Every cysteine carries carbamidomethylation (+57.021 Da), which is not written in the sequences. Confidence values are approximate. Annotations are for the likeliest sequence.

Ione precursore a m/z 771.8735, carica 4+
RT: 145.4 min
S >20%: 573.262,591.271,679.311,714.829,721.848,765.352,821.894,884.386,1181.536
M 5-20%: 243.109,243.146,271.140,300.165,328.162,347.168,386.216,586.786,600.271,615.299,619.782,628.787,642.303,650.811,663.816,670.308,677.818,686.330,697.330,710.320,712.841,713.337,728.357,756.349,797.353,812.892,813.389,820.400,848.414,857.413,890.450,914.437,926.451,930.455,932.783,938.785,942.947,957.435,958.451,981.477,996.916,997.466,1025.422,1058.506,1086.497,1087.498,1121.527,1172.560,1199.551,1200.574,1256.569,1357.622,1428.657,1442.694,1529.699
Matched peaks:
y3 347.168
y5 573.262
y6 710.320
y7 797.353
y8 884.386
y9 997.466
y10 1199.551
y10^2+ 600.271
y11 1256.569
y11^2+ 628.787
y12 1357.622
y12^2+ 679.311
y13 1428.657
y13^2+ 714.829
y14 1529.699
y14^2+ 765.352
y15^2+ 821.894
y16^2+ 857.413
y17^2+ 914.437
y18^2+ 942.947
y21^2+ 1121.527
y28^3+ 938.785
y30^3+ 981.477
b4 271.140
b5 328.162
b12 958.451
b13 1087.498
b14 1200.574
b16^2+ 686.330
b17 1442.694
b17^2+ 721.848
y10-18 1181.536
y10-18^2+ 591.271
y11-18^2+ 619.782
y12-18^2+ 670.308
y14-18^2+ 756.349
y15-18^2+ 812.892
y15-17^2+ 813.389
y16-18^2+ 848.414
b10-18 697.330
b16-17^2+ 677.818
b17-18^2+ 712.841
b17-17^2+ 713.337
b19-17^2+ 820.400
a4 243.146
a5 300.165
internal-GNA 243.109
ID: AAGAGGGTTAKDELGNAITATGW[Oxidation]LSSHPEGDR - fairly high, 90%
Modified residues: oxidation on W23 | Monoisotopic mass: 3083.4544 Da | Precursor mass error: +3.4 ppm | Share of listed intensity explained: 87% | Cleavages seen: 21 of 31 | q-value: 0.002 | Order taken from the database: G3-A4, G6-K11, P28-E29, G30-R32

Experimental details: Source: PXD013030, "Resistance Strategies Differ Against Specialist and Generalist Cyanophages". Experimental condition: organism: Synechococcus; treatment: cyanophage infection. The digest was prepared with trypsin. Which instrument and fragmentation? Q Exactive and HCD.